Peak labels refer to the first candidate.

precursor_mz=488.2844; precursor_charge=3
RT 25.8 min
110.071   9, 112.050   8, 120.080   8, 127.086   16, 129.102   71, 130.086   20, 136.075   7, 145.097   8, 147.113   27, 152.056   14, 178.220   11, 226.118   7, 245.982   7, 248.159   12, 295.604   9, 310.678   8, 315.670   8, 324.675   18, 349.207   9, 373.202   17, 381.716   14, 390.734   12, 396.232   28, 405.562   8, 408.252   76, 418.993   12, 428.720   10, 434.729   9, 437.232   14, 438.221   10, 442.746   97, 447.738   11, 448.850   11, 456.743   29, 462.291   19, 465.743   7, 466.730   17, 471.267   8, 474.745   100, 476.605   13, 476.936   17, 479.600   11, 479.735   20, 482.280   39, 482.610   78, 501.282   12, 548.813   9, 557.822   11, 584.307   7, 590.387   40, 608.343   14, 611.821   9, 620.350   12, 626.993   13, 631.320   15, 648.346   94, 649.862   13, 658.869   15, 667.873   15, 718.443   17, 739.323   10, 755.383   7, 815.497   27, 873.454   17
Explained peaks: 147.113 y1+, 248.159 y2+, 349.207 y3+, 462.291 y4+, 590.387 y5+, 718.443 y6+, 815.497 y7+, 408.252 y7++, 667.873 y11++, 648.346 b5+, 324.675 b5++, 373.202 b6++, 873.454 b7+, 437.232 b7++, 501.282 b8++, 557.822 b9++, 608.343 b10++, 658.869 b11++, 129.102 y1-H2O+, 130.086 y1-NH3+, 631.320 b5-NH3+, 315.670 b5-H2O++, 428.720 b7-NH3++, 548.813 b9-H2O++, 649.862 b11-H2O++, 620.350 a5+, 482.280 prec-H2O+++, 482.610 prec-NH3+++, 226.118 internal PQ, 120.080 imm. F
Suggested sequence: KRFSEPQKLTTK
Probability: 0.99
Other contenders: n/a
Chemical formula: C65H111N19O19
Theoretical neutral mass: 1461.8304 Da
Matched intensity: 56%
Bond coverage: 8 of 11
Source protein: SAM and SH3 domain-containing protein 1 (SASH1, O94885)
Location: 898-909
Residues whose order the peaks leave open: R2-E5

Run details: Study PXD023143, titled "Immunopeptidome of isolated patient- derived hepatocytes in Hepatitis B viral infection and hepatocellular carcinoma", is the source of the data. Organism: Homo sapiens. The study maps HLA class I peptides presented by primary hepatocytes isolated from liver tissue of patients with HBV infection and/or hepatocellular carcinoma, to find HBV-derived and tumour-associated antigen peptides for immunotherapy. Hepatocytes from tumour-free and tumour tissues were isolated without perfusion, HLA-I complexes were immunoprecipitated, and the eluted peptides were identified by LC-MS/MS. Experimental condition: extract: HLA-I bound peptides (immunoprecipitation). The peptides were not produced by a protease digestion step. Instrument and fragmentation method: Orbitrap Fusion Lumos, HCD.